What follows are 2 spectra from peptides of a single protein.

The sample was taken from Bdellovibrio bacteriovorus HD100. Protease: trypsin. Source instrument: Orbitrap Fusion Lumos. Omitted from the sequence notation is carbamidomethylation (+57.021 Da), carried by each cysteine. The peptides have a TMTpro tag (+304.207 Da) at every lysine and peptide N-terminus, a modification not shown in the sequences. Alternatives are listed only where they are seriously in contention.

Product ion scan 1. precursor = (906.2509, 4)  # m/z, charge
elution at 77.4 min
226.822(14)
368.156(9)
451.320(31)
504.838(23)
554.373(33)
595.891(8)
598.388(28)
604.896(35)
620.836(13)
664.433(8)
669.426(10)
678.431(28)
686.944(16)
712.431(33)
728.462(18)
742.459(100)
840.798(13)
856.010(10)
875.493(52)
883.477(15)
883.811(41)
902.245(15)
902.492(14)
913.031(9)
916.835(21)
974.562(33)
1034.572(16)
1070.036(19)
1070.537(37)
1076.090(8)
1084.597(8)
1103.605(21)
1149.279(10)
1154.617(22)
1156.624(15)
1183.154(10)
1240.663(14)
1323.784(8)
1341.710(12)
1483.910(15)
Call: GKLTVTFQPENGGETITHEVYNFK [confident]
Peaks accounted for: 451.320 y1 | 598.388 y2 | 712.431 y3 | 875.493 y4 | 974.562 y5 | 1103.605 y6 | 1240.663 y7 | 620.836 y7^2+ | 1341.710 y8 | 1070.036 y16^2+ | 504.838 b4^2+ | 554.373 b5^2+ | 604.896 b6^2+ | 678.431 b7^2+ | 1483.910 b8 | 742.459 b8^2+ | 1084.597 b15^2+ | 883.477 b19^3+ | 595.891 b6-H2O^2+ | 669.426 b7-H2O^2+ | 1076.090 b15-NH3^2+ | 1183.154 b17-NH3^2+ | 368.156 internal-THE | 883.811 b19^3+ isotope | 1070.537 y16^2+ isotope

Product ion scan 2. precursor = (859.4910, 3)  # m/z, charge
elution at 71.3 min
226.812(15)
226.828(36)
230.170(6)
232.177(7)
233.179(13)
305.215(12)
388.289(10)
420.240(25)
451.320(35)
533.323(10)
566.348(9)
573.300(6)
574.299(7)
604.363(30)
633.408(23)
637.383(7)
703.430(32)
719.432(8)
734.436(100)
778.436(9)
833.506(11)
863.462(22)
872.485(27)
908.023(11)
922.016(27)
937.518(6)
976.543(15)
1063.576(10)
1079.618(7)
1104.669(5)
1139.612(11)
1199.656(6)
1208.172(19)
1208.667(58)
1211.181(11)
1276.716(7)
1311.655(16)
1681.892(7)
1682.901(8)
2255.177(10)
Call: DLAVCIYGDKVPADK [confident]
Peaks accounted for: 451.320 y1 | 566.348 y2 | 637.383 y3 | 734.436 y4 | 833.506 y5 | 633.408 y6^2+ | 719.432 y8^2+ | 937.518 y11^2+ | 420.240 b1 | 533.323 b2 | 604.363 b3 | 703.430 b4 | 863.462 b5 | 976.543 b6 | 1139.612 b7 | 1311.655 b9 | 872.485 b10^2+ | 922.016 b11^2+ | 1063.576 b14^2+ | 305.215 cleaved tag

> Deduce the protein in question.
Isocitrate dehydrogenase [NADP] (icdA, Q6MH39).

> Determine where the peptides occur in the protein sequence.
GKLTVTFQPENGGETITHEVYNFK (150-173), DLAVCIYGDKVPADK (374-388).

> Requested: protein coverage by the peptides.
39/409 residues (10%).